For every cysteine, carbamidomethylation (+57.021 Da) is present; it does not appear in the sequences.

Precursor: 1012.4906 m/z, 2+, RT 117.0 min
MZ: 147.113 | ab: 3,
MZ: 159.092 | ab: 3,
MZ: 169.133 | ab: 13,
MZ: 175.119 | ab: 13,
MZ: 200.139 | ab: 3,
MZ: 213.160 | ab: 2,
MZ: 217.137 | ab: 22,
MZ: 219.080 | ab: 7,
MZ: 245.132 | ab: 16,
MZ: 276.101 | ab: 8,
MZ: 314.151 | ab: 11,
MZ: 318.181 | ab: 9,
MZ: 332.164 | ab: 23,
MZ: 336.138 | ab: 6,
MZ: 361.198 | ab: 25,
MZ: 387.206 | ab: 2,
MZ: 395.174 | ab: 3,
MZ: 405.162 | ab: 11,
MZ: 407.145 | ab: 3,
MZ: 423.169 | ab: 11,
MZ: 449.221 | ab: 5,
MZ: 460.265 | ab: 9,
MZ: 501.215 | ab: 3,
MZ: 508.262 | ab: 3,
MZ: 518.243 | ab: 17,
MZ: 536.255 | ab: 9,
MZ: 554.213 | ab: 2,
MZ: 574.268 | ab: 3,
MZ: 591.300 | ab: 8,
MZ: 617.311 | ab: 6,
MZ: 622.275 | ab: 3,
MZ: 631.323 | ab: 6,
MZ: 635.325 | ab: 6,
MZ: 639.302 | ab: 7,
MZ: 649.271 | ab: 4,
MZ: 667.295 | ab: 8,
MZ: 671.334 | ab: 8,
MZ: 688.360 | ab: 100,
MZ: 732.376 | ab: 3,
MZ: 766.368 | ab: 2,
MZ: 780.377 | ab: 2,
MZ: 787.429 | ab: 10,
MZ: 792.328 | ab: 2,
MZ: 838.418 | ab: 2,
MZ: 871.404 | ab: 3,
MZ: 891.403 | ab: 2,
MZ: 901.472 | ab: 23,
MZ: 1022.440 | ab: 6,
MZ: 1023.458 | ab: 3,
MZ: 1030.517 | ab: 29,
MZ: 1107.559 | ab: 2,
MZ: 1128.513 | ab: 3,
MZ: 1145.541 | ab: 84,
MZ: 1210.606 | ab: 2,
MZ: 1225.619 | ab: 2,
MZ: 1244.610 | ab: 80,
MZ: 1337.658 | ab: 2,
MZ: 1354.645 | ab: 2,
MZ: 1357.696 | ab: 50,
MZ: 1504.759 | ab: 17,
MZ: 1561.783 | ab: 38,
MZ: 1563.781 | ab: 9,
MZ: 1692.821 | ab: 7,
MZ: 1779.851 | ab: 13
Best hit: IMSMGFLVDENVPMVWR
Conf.: firm
Mods: none
Molecular formula: C91H142N22O24S3
Matched intensity: 81%
Backbone bonds with an ion: 14 of 16
Peak identities:
159.092,immonium W
175.119,y1
213.160,LV internal
217.137,a2
219.080,MS internal
245.132,b2
276.101,SMG internal
314.151,b3-H2O
318.181,GFL internal
332.164,b3
336.138,MGF internal
361.198,y2
407.145,MSMG internal
423.169,SMGF internal
449.221,MGFL internal
460.265,y3
639.302,a6
667.295,b6
671.334,y5-NH3
688.360,y5
780.377,b7
787.429,y6
901.472,y7
1030.517,y8
1128.513,y9-NH3
1145.541,y9
1244.610,y10
1357.696,y11
1504.759,y12
1561.783,y13
1692.821,y14
1779.851,y15

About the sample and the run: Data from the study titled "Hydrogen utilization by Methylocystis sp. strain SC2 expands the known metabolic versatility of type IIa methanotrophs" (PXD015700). Biological source: Methylocystis hydrogenophila. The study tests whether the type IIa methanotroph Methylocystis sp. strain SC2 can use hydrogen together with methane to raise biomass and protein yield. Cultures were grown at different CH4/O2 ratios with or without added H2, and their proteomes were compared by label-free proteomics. Conditions of this sample: strain: SC2; material: cells. The digesting enzyme was trypsin. Recorded on Q Exactive.